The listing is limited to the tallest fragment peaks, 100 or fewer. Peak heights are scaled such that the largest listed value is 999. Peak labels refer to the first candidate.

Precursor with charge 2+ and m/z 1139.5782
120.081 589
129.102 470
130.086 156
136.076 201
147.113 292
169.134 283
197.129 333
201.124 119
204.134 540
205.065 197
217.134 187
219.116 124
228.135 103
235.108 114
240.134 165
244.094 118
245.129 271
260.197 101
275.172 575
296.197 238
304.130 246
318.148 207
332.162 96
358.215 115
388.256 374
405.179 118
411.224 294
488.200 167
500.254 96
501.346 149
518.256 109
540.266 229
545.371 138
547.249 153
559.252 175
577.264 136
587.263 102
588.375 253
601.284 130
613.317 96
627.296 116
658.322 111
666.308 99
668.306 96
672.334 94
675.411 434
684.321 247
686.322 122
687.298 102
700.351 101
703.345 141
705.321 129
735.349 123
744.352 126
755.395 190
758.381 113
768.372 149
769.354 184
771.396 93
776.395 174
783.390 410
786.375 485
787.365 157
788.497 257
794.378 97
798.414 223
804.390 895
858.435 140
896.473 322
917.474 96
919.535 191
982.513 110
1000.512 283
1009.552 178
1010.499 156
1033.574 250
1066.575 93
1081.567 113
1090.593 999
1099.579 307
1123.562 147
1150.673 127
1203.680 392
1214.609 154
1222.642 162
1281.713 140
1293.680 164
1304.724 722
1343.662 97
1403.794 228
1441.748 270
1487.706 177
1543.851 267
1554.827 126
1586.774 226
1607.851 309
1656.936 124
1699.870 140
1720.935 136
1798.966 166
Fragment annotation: y1 147.113, y2 260.197, y5 545.371, y10 1150.673, y11 1281.713, y12 1441.748, y13 1554.827, y15 1798.966, b2 235.108, b6 577.264, y1-H2O 129.102, y1-NH3 130.086, b3-H2O 304.130, b6-H2O 559.252, immonium F 120.081, immonium Y 136.076
ID: FSSASPFLC(+57.02)MDLTYITALLK, 90%
Molecular formula: C105H164N22O30S2 | Mass error: -0.3 ppm | Matched intensity: 16% | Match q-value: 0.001 | Stretches of unproven order: F1-S2, S3-S5, D11-I15, T16-L18

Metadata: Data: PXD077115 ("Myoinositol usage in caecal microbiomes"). Sample: Gallus gallus. Recorded for this sample: material: enrichment culture cell pellet from caecal digesta; treatment: 13C-labelled myo-inositol, 1 mM; dose: 1 mM; time: 8 hour incubation; medium: anaerobic minimal medium, 39 °C. Protein digestion was performed with trypsin. Fragmentation by HCD; spectra measured on Q Exactive HF.